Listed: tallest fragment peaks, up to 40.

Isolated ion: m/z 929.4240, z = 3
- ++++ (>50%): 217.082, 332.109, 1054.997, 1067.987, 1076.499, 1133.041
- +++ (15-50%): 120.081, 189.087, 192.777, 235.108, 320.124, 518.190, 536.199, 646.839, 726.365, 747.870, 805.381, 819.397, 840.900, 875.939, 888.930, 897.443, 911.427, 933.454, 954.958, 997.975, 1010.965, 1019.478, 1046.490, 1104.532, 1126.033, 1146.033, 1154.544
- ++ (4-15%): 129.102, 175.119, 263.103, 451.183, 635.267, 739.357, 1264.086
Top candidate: SEDFGVNEDLADSDAR(cit)ALYEAGERR
Assignment confidence: 95%
Alternatives: nothing close
Modifications: citrullination on R16
Chemical formula: C115H176N34O47
Share of listed intensity explained: 69%
Cleavages seen: 13 of 24
Organism: Homo sapiens
Stretches of unproven order: S1-E2, S13-D14, A15-R24
Interpreted peaks: imm(F) = 120.081, y1 = 175.119, a2 = 189.087, b2 = 217.082, int. DF-28 = 235.108, int. DF = 263.103, int. DFG = 320.124, b3 = 332.109, b5-18 = 518.190, b5 = 536.199, b6 = 635.267, y11^2 = 646.839, y13-17^2 = 739.357, y13^2 = 747.870, y14^2 = 805.381, y15^2 = 840.900, y16-17^2 = 888.930, y16^2 = 897.443, y17^2 = 954.958, y18-17^2 = 1010.965, y18^2 = 1019.478, y19-17^2 = 1067.987, y19^2 = 1076.499, y20^2 = 1126.033, y21-17^2 = 1146.033, y21^2 = 1154.544

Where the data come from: Sample organism: Homo sapiens. Recorded for this sample: material: saliva; clinical group: healthy; fraction: 6. Enzyme: trypsin. Fragmentation method: HCD.